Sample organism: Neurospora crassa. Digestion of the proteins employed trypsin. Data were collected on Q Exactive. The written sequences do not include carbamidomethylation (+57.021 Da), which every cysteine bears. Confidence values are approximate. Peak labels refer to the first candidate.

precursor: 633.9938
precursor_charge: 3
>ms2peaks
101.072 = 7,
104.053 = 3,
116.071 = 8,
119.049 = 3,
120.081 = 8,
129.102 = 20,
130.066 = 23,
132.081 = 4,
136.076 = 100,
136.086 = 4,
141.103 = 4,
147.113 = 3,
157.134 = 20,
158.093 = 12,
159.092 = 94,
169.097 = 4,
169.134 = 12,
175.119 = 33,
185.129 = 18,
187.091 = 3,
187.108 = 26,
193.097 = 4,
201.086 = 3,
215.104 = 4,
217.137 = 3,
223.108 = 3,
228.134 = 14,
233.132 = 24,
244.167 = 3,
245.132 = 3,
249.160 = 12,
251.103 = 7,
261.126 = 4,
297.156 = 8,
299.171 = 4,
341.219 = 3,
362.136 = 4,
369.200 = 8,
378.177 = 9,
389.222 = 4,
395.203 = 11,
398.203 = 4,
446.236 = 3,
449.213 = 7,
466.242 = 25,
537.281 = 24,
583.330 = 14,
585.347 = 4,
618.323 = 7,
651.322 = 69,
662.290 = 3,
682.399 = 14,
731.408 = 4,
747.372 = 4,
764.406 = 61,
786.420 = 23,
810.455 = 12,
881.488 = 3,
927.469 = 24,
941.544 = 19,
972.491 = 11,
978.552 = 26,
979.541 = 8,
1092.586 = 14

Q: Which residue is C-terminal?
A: R, arginine.

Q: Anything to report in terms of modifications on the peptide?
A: None to report.

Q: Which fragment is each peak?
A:
175.119 → y1
369.200 → y3
583.330 → y5
682.399 → y6
810.455 → y7
881.488 → y8
978.552 → y9
1092.586 → y10
185.129 → b2
158.093 → y1-NH3
233.132 → y4-NH3²⁺
157.134 → a2
297.156 → int(PAQ)
299.171 → int(AQV)
101.072 → imm Q
104.053 → imm M
136.076 → imm Y

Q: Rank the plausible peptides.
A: LAESYMINPAQVTIGHR [98%]
Further peaks fit a co-eluting peptide: M[Oxidation]LKPVSNWYINAAGYR [z=3] - b2 261.126, b3 389.222, y3 395.203, y4 466.242, y5 537.281, y6 651.322, y7 764.406, b7 786.420, y8 927.469, b8 972.491